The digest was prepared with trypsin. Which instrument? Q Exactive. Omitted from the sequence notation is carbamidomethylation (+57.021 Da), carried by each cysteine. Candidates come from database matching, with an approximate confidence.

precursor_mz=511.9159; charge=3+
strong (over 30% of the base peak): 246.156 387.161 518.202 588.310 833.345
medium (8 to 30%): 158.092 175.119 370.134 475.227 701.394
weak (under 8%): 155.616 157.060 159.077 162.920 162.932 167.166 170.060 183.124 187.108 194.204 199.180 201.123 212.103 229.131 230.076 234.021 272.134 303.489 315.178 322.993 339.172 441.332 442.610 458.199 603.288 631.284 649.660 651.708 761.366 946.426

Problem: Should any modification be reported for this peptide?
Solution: The answer is no.

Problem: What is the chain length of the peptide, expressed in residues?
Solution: It has 13 residues.

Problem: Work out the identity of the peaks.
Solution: 158.092 = y(1)-NH3, 175.119 = y(1), 201.123 = internal-IS, 229.131 = y(2)-NH3, 230.076 = internal-ND, 246.156 = y(2), 272.134 = b(2), 370.134 = b(3)-NH3, 387.161 = b(3), 458.199 = y(4)-NH3, 475.227 = y(4), 518.202 = b(4), 588.310 = y(5), 603.288 = a(5), 631.284 = b(5), 701.394 = y(6), 833.345 = b(7), 946.426 = b(8)

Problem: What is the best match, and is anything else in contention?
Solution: RDDMISDLLNDAR
Probability correct: 0.99

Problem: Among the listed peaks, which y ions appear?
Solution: y1, y2, y4, y5 and y6.

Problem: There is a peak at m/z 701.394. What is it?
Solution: That peak, m/z 701.394, is y(6): the last 6 residues (LLNDAR), charge 1+.